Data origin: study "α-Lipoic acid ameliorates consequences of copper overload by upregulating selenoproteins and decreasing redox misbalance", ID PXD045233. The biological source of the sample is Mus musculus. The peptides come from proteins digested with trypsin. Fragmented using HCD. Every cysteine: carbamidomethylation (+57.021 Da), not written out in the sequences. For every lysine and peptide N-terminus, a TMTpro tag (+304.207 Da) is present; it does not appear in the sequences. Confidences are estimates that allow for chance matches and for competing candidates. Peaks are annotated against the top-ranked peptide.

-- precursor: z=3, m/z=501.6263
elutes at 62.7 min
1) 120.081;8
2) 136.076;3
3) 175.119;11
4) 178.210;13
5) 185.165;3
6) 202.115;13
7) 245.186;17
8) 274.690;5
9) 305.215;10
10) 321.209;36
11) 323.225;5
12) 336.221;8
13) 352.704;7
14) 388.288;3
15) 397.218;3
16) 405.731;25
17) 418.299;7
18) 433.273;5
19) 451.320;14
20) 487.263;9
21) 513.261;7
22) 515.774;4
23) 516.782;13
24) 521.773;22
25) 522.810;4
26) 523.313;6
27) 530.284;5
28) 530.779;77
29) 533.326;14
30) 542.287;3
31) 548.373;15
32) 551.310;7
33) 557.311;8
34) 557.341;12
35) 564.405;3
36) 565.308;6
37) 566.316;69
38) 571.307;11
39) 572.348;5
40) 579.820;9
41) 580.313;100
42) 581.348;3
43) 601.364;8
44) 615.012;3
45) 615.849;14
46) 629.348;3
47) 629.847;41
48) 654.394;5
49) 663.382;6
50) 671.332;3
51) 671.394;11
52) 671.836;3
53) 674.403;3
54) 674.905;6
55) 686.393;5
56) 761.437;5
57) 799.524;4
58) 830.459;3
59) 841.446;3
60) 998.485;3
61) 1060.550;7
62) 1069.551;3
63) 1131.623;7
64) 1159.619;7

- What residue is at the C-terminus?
  The residue is leucine or isoleucine (L/I).

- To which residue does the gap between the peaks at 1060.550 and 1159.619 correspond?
  Spacing 99.069 -> valine (V), residue mass 99.068.

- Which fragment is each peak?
  y2+ +LL at 245.19; b4++ at 405.73; b5++ +Y at 487.26; b6+ +S at 1060.55; b6++ at 530.78; b7+ +V at 1159.62; b7++ at 580.31; b8++ +V at 629.85; b9++ +L at 686.39; b2-NH3+ at 581.35; b4-NH3++ at 397.22; b7-H2O++ at 571.31; a7+ at 1131.62; Imm-Y at 136.08; intact tag at 305.22

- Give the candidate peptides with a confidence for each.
  RHPDYSVVLL
Assignment confidence: 0.99

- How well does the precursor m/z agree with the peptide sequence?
  The deviation from the calculated m/z of 501.6265 is -0.5 ppm.

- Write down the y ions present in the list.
  y2.

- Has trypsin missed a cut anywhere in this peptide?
  1 left uncut: after R1.

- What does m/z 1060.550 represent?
  m/z 1060.550 is identified as b6+, representing the first 6 residues (RHPDYS), charge 1+.